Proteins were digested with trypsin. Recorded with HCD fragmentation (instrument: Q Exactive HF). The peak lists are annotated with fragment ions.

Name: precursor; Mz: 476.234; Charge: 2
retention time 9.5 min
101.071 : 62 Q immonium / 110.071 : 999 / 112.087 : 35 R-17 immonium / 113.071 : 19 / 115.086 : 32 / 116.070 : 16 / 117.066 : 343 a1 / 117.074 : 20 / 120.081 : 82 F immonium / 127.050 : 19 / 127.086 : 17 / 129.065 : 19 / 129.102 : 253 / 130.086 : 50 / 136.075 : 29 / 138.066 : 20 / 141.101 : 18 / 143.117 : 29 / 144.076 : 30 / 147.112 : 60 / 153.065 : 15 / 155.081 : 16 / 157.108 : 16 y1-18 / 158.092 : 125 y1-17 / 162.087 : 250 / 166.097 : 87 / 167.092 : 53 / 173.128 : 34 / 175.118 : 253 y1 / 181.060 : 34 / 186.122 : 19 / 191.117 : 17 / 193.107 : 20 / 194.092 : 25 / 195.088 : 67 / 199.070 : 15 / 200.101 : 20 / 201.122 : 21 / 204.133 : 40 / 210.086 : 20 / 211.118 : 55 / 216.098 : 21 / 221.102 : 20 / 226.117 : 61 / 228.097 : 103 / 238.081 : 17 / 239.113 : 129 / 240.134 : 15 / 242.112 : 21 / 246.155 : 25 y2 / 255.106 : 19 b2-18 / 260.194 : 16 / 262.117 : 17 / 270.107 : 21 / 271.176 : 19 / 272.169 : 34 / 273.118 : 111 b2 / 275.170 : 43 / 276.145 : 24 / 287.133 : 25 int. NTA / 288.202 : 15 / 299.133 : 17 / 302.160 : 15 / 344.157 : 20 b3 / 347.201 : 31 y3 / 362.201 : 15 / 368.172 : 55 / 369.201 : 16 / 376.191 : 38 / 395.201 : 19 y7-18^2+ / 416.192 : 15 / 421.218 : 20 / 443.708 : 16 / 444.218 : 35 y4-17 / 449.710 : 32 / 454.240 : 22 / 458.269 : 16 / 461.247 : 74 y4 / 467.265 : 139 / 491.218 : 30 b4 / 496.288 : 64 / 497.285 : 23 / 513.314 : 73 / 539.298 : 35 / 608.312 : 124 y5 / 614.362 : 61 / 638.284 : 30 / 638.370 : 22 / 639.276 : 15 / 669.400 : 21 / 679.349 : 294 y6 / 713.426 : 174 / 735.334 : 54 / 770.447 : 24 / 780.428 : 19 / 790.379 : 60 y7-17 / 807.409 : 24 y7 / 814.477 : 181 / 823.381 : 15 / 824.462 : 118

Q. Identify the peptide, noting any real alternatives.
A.
1. (+57.02)-SQAFNTAR [90%]